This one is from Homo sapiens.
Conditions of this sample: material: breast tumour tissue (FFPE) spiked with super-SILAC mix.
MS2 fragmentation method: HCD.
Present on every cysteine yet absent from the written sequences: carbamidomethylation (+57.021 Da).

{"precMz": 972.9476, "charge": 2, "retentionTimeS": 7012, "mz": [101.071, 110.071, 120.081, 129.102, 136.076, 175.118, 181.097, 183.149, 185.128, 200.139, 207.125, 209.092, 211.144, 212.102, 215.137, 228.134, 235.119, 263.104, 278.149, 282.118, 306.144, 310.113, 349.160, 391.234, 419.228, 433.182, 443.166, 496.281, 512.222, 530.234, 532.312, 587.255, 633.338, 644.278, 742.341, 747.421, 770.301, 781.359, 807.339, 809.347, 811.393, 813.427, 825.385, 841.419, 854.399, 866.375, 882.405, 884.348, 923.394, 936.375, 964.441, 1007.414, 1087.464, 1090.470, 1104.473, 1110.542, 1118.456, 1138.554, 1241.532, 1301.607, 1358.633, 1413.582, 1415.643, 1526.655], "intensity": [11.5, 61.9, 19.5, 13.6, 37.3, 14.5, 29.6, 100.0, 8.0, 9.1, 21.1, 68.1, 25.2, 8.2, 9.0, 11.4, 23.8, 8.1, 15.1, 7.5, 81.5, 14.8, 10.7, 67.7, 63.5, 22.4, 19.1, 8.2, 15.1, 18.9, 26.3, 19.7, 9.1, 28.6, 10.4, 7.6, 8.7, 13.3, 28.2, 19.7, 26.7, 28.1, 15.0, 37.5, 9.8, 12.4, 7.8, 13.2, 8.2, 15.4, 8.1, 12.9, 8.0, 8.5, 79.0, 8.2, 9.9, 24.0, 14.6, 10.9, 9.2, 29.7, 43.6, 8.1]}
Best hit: (-17.03)-QPPLLGDHPAEYGGPHGGY, probability 99%
Modifications: cyclisation to pyroglutamate on the N-terminus; Formula: C89H121N23O27; Monoisotopic mass: 1943.8802 Da; Matched intensity: 79%; Bond coverage: 15 of 18; Source protein: Heterogeneous nuclear ribonucleoprotein L (HNRNPL, P14866); Residues: 306-324
What each peak is: 433.182 is y4, 530.234 is y5, 587.255 is y6, 644.278 is y7, 807.339 is y8, 936.375 is y9, 1007.414 is y10, 1104.473 is y11, 1241.532 is y12, 1413.582 is y14, 1526.655 is y15, 209.092 is b2, 306.144 is b3, 419.228 is b4, 532.312 is b5, 841.419 is b8, 1138.554 is b11, 1301.607 is b12, 1358.633 is b13, 1415.643 is b14, 825.385 is b16 2+, 882.405 is b18 2+, 181.097 is a2, 278.149 is a3, 391.234 is a4, 813.427 is a8, 964.441 is precursor-NH3 2+, 183.149 is internal-PL-CO, 207.125 is internal-HP-CO, 211.144 is internal-PL, 212.102 is internal-GGP, 235.119 is internal-HP, 310.113 is internal-GDH, 349.160 is internal-GGPH, 633.338 is internal-PLLGDH, 101.071 is Imm-Q, 110.071 is Imm-H, 136.076 is Imm-Y